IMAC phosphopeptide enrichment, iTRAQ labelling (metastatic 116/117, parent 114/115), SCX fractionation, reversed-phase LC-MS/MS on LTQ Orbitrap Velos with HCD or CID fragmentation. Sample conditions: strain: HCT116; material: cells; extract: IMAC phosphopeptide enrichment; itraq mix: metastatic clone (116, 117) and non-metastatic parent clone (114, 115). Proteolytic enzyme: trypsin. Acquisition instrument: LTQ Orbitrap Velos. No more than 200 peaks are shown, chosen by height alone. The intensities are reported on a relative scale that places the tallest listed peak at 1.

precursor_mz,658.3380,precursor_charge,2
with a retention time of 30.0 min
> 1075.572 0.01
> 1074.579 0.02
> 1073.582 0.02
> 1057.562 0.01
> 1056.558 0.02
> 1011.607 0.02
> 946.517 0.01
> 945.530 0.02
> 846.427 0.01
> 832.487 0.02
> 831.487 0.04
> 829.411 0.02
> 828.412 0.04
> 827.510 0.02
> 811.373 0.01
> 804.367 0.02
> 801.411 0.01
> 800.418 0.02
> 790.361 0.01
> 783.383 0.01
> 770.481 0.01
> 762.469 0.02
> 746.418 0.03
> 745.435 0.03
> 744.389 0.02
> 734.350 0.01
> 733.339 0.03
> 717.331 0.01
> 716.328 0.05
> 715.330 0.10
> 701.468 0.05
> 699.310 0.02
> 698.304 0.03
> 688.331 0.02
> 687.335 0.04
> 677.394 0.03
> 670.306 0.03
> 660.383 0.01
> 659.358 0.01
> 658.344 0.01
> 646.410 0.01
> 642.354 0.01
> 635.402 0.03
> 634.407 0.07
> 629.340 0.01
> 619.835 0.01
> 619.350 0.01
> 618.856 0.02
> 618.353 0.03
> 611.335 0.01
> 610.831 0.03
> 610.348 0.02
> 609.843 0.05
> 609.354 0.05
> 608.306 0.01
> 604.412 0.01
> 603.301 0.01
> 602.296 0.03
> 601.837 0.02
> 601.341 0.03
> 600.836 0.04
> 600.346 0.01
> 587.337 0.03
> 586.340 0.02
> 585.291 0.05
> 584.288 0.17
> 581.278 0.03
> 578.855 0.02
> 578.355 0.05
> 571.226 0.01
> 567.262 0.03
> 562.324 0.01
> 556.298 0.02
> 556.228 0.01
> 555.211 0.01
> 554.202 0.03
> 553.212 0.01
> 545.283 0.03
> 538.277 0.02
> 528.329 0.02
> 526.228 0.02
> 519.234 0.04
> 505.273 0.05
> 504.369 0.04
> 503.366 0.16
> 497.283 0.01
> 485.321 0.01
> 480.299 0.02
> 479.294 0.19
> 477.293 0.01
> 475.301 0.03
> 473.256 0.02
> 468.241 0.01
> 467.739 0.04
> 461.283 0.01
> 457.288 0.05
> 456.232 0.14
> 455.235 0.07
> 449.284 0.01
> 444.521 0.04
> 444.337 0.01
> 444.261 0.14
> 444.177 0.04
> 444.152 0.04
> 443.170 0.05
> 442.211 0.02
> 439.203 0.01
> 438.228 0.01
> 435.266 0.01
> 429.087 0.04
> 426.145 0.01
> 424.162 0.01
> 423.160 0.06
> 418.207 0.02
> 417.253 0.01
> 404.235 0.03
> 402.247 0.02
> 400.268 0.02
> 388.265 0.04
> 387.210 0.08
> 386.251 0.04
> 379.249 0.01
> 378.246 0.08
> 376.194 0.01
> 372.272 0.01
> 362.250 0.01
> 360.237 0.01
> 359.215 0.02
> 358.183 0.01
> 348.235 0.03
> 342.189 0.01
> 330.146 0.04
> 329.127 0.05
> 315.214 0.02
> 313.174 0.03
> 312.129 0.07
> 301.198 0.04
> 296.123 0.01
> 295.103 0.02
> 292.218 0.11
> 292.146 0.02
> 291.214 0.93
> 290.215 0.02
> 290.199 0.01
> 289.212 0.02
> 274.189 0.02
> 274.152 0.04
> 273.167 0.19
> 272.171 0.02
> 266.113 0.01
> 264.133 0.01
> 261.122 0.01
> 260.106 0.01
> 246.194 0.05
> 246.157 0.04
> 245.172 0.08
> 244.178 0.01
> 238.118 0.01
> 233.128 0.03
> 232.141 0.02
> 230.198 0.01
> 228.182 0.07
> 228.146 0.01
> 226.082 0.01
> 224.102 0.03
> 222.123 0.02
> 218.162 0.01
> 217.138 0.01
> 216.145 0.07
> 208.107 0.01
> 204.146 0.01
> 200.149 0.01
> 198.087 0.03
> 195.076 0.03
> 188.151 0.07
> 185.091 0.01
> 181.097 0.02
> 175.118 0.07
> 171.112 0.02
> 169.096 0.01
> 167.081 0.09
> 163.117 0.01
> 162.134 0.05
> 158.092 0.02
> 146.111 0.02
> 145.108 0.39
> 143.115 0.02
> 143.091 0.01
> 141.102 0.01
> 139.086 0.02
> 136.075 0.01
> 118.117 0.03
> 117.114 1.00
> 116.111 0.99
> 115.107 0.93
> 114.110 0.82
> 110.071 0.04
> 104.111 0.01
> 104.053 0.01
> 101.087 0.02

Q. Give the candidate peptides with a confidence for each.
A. {"[+144.1021]-QNS[+79.9663]QMIVK[+144.1021]": 0.99}

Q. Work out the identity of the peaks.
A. 104.053 [M immonium] | 114.110 [tag reporter] | 115.107 [tag reporter] | 116.111 [tag reporter] | 117.114 [tag reporter] | 118.117 [tag reporter iso1] | 145.108 [tag ion] | 146.111 [tag ion iso1] | 245.172 [a1] | 273.167 [b1] | 274.189 [y1-NH3] | 291.214 [y1] | 292.218 [y1 iso1] | 359.215 [a2] | 372.272 [y2-H2O] | 387.210 [b2] | 456.232 [b3-H3PO4] | 503.366 [y3] | 504.369 [y3 iso1] | 554.202 [b3] | 555.211 [b3 iso1] | 584.288 [b4-H3PO4] | 585.291 [b4-H3PO4 iso1] | 609.354 [parent-H3PO4(2+)] | 634.407 [y4] | 715.330 [b5-H3PO4] | 716.328 [b5-H3PO4 iso1] | 717.331 [b5-H3PO4 iso2] | 745.435 [y5-NH3] | 762.469 [y5] | 828.412 [b6-H3PO4] | 829.411 [b6-H3PO4 iso1] | 831.487 [y6-H3PO4] | 832.487 [y6-H3PO4 iso1] | 945.530 [y7-H3PO4]

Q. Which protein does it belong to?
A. Unconventional myosin-XVIIIa (MYO18A, Q92614), residues 130 to 137.

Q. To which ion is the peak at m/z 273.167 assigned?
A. The signal at m/z 273.167 is annotated b1: the first residue (Q), charge 1+.

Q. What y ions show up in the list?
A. y1, y3, y4 and y5.